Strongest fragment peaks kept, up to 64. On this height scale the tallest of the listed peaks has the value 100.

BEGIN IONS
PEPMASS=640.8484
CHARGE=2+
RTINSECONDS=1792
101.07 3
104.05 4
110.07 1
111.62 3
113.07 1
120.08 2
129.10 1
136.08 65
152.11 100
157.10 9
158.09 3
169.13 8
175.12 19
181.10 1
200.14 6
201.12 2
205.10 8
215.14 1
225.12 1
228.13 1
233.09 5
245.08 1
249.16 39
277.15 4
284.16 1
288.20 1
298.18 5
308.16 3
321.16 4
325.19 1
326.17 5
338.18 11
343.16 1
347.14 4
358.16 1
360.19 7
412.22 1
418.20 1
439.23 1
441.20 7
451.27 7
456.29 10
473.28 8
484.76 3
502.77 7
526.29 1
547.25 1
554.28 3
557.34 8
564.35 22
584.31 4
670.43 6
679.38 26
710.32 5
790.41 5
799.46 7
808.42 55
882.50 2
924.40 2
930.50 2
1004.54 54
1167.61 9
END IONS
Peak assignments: y1 +R = 175.12, y2 +Y = 338.18, y3 +I = 451.27, y4 +L = 564.35, y5 +D = 679.38, y6 +E = 808.42, y7 +K(cr) = 1004.54, y7++ = 502.77, y8 +Y = 1167.61, y8++ = 584.31, b2 +LY = 277.15, b3 +K(cr) = 473.28, y1-NH3 = 158.09, y2-NH3 = 321.16, y6-H2O = 790.41, a2 = 249.16, internal ED = 245.08, internal K(cr)E-CO = 298.18, internal K(cr)E-H2O = 308.16, internal K(cr)E = 326.17, internal EDL = 358.16, internal YK(cr) = 360.19, internal K(cr)ED = 441.20, internal K(cr)EDL = 554.28, imm Y = 136.08
Match: LYK(cr)EDLIYR
Conf.: near certain, 99%
Also possible: none
PTMs: crotonylation on K3
Elemental formula: C61H93N13O17
Precursor error: +0.8 ppm
Cleavages seen: 8 of 8
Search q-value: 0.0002
Protein: Valine--tRNA ligase (valS, Q8XCB3)
Protein's organism: Escherichia coli
Neutral mass: 1279.682 Da
Residues the ladder does not order: none

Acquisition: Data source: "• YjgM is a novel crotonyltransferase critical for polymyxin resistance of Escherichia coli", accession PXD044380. Sample: Escherichia coli. The study asks whether lysine crotonylation occurs in Escherichia coli and how the crotonyltransferase YjgM affects polymyxin resistance through crotonylation of PmrA. Crotonylated peptides were enriched from whole-cell protein digests and analysed by LC-MS/MS. Only one wild-type run is deposited here. The sample: material: whole-cell protein; genotype: wild type; extract: crotonyl-lysine peptide enrichment. Enzyme: trypsin. Which instrument and fragmentation? Q Exactive and HCD.